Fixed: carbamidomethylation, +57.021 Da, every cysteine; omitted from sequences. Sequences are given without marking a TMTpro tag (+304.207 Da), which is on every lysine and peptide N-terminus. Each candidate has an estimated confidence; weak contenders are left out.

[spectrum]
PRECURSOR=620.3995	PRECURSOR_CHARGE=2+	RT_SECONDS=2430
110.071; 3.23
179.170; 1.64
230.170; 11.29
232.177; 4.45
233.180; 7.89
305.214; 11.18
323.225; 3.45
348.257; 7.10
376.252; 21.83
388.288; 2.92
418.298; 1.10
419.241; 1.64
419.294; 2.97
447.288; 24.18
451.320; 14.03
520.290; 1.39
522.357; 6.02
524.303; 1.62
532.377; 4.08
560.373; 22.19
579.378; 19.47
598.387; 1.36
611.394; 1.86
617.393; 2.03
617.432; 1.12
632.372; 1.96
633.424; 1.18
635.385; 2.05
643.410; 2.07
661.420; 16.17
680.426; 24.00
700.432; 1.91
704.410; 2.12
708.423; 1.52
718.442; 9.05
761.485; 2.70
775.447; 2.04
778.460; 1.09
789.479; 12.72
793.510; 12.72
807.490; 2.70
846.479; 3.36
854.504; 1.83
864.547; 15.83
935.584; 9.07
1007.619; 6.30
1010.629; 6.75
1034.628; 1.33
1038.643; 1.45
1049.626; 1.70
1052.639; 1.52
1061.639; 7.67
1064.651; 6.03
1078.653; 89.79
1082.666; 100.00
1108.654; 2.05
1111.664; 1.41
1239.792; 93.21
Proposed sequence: AALTGAK (high, 99%)
Calculated mass: 1238.7844 Da; Precursor error: +0.1 ppm; Cleavages seen: 6 of 6; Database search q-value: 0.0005; Protein's organism: Rattus norvegicus; Measured neutral mass: 1238.784 Da
Annotation: {"305.214": "tag ion", "348.257": "a1", "376.252": "b1", "419.294": "a2", "447.288": "b2", "451.320": "y1", "522.357": "y2", "532.377": "a3", "560.373": "b3", "579.378": "y3", "611.394": "precursor-H2O++", "633.424": "a4", "643.410": "b4-H2O", "661.420": "b4", "680.426": "y4", "700.432": "b5-H2O", "718.442": "b5", "761.485": "a6", "789.479": "b6", "793.510": "y5", "864.547": "y6", "1239.792": "precursor"}

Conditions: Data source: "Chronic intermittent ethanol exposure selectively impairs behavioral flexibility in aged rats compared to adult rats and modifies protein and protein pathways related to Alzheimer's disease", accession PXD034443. Species sampled: Rattus norvegicus. Recorded for this sample: material: hippocampus; time: aged (70 weeks old at start); tmt mix: ethanol gavage and water gavage rats; fraction: 14. The proteins underwent trypsin digestion. Acquired on Q Exactive HF.